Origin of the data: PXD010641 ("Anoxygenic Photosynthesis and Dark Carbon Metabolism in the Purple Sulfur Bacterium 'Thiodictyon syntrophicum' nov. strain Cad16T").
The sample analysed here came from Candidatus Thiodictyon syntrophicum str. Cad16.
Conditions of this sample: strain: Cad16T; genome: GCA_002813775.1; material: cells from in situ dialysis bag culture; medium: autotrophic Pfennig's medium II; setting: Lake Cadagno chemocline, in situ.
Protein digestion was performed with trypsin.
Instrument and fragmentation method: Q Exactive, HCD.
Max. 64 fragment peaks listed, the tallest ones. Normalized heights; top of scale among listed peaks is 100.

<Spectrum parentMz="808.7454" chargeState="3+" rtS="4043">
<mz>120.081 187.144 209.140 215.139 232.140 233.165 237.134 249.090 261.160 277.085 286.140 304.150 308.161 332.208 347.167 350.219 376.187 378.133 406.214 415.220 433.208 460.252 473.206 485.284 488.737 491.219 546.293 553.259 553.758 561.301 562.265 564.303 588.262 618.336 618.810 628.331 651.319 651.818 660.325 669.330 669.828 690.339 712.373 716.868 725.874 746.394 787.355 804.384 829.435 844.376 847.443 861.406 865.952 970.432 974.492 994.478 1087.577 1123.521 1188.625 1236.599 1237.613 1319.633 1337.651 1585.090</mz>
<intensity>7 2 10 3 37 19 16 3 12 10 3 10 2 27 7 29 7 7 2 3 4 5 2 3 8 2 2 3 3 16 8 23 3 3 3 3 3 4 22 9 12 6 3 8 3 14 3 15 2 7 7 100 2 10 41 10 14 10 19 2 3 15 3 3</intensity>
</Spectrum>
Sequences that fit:
1. HVLPNGQTM[+15.9949]ELTLLGNETLDGR (firm, 99%)
PTMs: oxidation on M9 | Error: +1.2 ppm | Cleavages seen: 17 of 21 | Species: Candidatus Thiodictyon | Precursor neutral mass: 2423.214 Da | Stretches of unproven order: H1-V2, P4-G6, G21-R22
Annotated peaks:
187.144 internal-LT-CO
209.140 a2
215.139 internal-LT
232.140 y2
237.134 b2
249.090 internal-TM[+15.9949]
277.085 internal-M[+15.9949]E
286.140 internal-LDG
332.208 b3-H2O
347.167 y3
350.219 b3
378.133 internal-TM[+15.9949]E
415.220 b8-H2O^2
460.252 y4
488.737 b9-H2O^2
491.219 internal-TM[+15.9949]EL
553.259 b10-H2O^2
553.758 b10-H2O^2 M+1
561.301 y5
562.265 b10^2
618.336 b6
618.810 b11^2
660.325 b12-H2O^2
669.330 b12^2
669.828 b12^2 M+1
690.339 y6
716.868 b13-H2O^2
725.874 b13^2
746.394 b7
787.355 y7-NH3
804.384 y7
829.435 b8-H2O
844.376 y8-NH3
847.443 b8
861.406 y8
974.492 y9
994.478 b9
1087.577 y10
1123.521 b10
1188.625 y11
1236.599 b11
1237.613 b11 M+1
1319.633 b12-H2O
1337.651 b12